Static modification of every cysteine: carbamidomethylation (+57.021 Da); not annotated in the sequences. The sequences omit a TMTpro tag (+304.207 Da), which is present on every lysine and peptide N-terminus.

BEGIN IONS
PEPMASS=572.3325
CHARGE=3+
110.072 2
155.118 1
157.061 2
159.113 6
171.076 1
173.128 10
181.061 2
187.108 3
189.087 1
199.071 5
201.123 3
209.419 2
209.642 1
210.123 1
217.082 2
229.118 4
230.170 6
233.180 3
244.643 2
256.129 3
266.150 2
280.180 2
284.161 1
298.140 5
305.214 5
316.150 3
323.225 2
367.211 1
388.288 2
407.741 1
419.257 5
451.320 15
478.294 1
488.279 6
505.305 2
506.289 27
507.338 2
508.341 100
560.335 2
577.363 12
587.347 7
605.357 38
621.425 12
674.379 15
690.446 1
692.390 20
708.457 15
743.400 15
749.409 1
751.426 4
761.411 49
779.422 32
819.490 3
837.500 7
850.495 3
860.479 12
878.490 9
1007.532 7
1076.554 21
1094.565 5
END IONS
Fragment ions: 451.320 is y1 +K; 508.341 is y2 +G; 621.425 is y3 +I; 708.457 is y4 +S; 837.500 is y5 +E; 419.257 is b1 +N; 506.289 is b2 +S; 605.357 is b3 +V; 692.390 is b4 +S; 779.422 is b5 +S; 878.490 is b6 +V; 1007.532 is b7 +E; 1094.565 is b8 +S; 690.446 is y4-H2O; 819.490 is y5-H2O; 488.279 is b2-H2O; 587.347 is b3-H2O; 674.379 is b4-H2O; 761.411 is b5-H2O; 860.479 is b6-H2O; 1076.554 is b8-H2O; 478.294 is a2; 577.363 is a3; 751.426 is a5; 850.495 is a6; 159.113 is internal SV-CO; 173.128 is internal SI-CO; 187.108 is internal SV; 189.087 is internal ES-CO; 199.071 is internal ES-H2O; 201.123 is internal SI; 217.082 is internal ES; 229.118 is internal VE; 298.140 is internal SVE-H2O; 316.150 is internal SVE; 305.214 is cleaved tag
Rank 1: NSVSSVESIGK
Est. probability: 99%
Calculated mass: 1713.9758 Da; Error: -0.1 ppm; Share of listed intensity explained: 89%; Protein: Collagen alpha-1(VI) chain (COL6A1, A0A9F2R3C1); Species: Python bivittatus; Order not fixed by the main ion series: none

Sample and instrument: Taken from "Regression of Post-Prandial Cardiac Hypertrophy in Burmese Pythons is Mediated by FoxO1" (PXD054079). Source species: Python bivittatus. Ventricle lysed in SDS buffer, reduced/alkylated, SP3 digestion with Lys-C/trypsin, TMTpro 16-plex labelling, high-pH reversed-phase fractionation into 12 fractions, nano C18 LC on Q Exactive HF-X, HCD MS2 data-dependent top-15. Sample details: material: heart ventricle tissue; mixed: pooled feeding timepoints (TMT multiplex). The digest was prepared with trypsin. These spectra were measured on Q Exactive HF-X. Charge deconvolution was applied to those fragments whose charge was readable.